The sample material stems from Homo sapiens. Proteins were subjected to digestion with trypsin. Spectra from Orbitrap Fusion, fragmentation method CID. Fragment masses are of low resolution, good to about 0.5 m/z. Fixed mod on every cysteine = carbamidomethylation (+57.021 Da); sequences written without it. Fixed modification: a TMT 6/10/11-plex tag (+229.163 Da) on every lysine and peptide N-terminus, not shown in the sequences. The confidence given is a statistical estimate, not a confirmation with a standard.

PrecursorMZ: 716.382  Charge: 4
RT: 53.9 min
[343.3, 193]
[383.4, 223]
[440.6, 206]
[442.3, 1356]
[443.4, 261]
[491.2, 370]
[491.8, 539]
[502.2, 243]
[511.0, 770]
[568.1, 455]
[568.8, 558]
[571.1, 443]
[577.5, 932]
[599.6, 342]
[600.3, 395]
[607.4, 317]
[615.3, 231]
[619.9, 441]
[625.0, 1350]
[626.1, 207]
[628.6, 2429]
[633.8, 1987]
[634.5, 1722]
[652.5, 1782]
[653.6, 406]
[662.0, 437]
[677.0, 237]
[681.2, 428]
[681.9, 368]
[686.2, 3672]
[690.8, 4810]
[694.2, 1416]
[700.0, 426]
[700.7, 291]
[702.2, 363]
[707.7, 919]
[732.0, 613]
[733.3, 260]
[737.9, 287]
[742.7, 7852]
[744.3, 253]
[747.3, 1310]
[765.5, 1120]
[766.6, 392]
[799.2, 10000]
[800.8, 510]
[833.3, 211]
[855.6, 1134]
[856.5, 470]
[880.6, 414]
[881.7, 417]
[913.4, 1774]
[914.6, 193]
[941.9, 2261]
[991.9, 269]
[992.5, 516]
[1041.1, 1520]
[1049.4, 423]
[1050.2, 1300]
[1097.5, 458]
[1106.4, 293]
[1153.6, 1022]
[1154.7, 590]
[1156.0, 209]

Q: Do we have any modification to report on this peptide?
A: None.

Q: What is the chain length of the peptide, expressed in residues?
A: 24 residues.

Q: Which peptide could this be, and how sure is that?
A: LVPLLDTGDIIIDGGNSEYRDTTR
Probability correct: 99%

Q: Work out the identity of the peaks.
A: b1 = 343.3, b2 = 442.3, b2 M+1 = 443.4, b9++ = 577.5, y11++ = 628.6, b10++ = 633.8, b4-H2O = 634.5, b4 = 652.5, b4 M+1 = 653.6, y12++ = 686.2, b11++ = 690.8, y13++ = 742.7, b12++ = 747.3, b5 = 765.5, b5 M+1 = 766.6, y14++ = 799.2, y15++ = 855.6, b6 = 880.6, y16++ = 913.4, y17++ = 941.9, b9 = 1153.6, b9 M+1 = 1154.7

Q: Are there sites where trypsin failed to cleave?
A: The number of missed sites is 1: after R20.

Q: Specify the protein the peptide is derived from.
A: 6-phosphogluconate dehydrogenase, decarboxylating (PGD, P52209), residues 88 to 111.